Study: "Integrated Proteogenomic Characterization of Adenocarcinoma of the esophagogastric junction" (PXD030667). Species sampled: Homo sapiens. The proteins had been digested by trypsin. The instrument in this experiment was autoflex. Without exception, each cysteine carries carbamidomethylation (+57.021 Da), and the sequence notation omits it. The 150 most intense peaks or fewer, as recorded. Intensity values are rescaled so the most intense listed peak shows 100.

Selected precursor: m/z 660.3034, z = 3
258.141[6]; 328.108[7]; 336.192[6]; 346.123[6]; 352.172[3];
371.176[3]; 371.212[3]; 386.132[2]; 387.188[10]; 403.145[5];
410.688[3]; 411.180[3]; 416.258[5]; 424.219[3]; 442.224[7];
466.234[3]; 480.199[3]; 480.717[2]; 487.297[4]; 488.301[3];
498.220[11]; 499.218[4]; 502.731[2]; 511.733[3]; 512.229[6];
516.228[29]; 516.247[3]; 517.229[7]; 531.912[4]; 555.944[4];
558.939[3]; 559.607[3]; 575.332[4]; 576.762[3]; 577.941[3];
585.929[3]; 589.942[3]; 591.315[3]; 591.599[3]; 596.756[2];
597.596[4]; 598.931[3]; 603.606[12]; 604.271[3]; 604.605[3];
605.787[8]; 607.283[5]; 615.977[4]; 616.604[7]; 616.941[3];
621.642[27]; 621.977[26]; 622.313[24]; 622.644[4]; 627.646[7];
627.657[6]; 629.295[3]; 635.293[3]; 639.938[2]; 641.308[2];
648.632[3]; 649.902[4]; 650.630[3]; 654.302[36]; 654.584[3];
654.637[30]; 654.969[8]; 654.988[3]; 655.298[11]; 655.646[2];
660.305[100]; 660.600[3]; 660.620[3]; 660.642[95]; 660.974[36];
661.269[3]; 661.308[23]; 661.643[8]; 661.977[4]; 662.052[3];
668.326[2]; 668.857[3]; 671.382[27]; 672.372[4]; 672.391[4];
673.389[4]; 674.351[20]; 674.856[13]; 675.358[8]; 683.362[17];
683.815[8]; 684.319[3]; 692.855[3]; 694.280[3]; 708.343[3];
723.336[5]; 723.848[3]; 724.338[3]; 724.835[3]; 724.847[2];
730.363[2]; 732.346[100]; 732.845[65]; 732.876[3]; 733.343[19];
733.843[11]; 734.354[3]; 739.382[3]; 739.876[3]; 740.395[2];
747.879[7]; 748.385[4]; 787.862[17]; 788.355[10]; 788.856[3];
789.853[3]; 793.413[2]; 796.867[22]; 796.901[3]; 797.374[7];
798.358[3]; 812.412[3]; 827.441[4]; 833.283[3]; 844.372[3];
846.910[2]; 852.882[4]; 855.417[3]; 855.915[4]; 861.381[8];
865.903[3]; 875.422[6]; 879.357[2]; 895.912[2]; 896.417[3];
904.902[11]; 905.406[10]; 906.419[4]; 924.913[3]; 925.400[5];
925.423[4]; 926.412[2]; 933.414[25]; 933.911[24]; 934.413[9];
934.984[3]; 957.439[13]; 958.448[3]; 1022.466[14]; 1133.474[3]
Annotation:
416.26	y3
487.30	y4
671.38	y6
336.19	y6++
925.40	y8
1022.47	y9
511.73	y9++
683.82	y12++
732.35	y13++
796.87	y14++
861.38	y15++
904.90	y16++
603.61	y16+++
933.41	y17++
258.14	b3
387.19	b4
516.23	b5
957.44	b9
740.40	y7-H3PO4
410.69	y7-H2O++
411.18	y7-NH3++
827.44	y8-H3PO4
502.73	y9-H2O++
1133.47	y10-H2O
591.32	y11-H3PO4++
683.36	y13-H3PO4++
723.34	y13-H2O++
723.85	y13-NH3++
747.88	y14-H3PO4++
787.86	y14-H2O++
812.41	y15-H3PO4++
852.88	y15-NH3++
855.92	y16-H3PO4++
895.91	y16-H2O++
924.91	y17-NH3++
498.22	b5-H2O
605.79	b12-H3PO4++
694.28	b13-H2O++
627.65	precursor-H3PO4+++
654.30	precursor-H2O+++
660.31	precursor+++
346.12	internal SEE
403.15	internal GSEE
517.23	b5 isotope
654.64	precursor-H2O+++ isotope
654.97	precursor-H2O+++ 2nd isotope
655.30	precursor-H2O+++ 3rd isotope
660.64	precursor+++ isotope
660.97	precursor+++ 2nd isotope
661.31	precursor+++ 3rd isotope
672.39	y6 isotope
684.32	y12++ isotope
732.85	y13++ isotope
733.34	y13++ 2nd isotope
733.84	y13++ 3rd isotope
748.39	y14-H3PO4++ isotope
797.37	y14++ isotope
896.42	y16-H2O++ isotope
905.41	y16++ isotope
933.91	y17++ isotope
934.41	y17++ 2nd isotope
958.45	b9 isotope
Top hit: LGSEEPSKEPSS(+79.97)PSAQLR
Confidence: 0.85
Could also be: LGSEEPSKEPS(+79.97)SPSAQLR 0.15
Mods: phosphorylation on S12
Elemental formula: C79H132N23O34P
Calculated monoisotopic mass: 1977.9045 Da
Intensity explained: 70%
Bond coverage: 11 of 17
Taxon: Homo sapiens
Stretches of unproven order: S7-E9, S11-S12, P13-S14, Q16-R18